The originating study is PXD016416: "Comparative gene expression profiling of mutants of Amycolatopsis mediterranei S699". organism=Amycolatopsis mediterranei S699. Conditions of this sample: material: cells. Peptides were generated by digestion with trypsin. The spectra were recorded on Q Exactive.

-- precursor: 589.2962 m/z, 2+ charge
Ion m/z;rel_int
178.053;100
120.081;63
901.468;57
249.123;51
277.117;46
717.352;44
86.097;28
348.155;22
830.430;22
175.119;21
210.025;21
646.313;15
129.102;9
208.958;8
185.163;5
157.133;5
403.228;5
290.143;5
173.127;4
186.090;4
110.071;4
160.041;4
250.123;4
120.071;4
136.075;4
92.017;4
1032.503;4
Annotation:
y(1): 175.119
y(2): 290.143
y(3): 403.228
y(6): 717.352
y(7): 830.430
y(8): 901.468
b(2): 277.117
b(3): 348.155
b(6): 646.313
a(2): 249.123
Imm-L/I: 86.097
Imm-F: 120.081
Candidates:
#1 FEALANEIDR [99%]
Error: +0.3 ppm
Matched intensity: 67%
Bond coverage: 7 of 9
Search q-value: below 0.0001
From protein: Phospho-2-dehydro-3-deoxyheptonate aldolase (RAM_11765, A0A9R0U7Q0)
Position in protein: 211-220
Species: Amycolatopsis mediterranei
Residues whose order the peaks leave open: F1-E2, A5-N6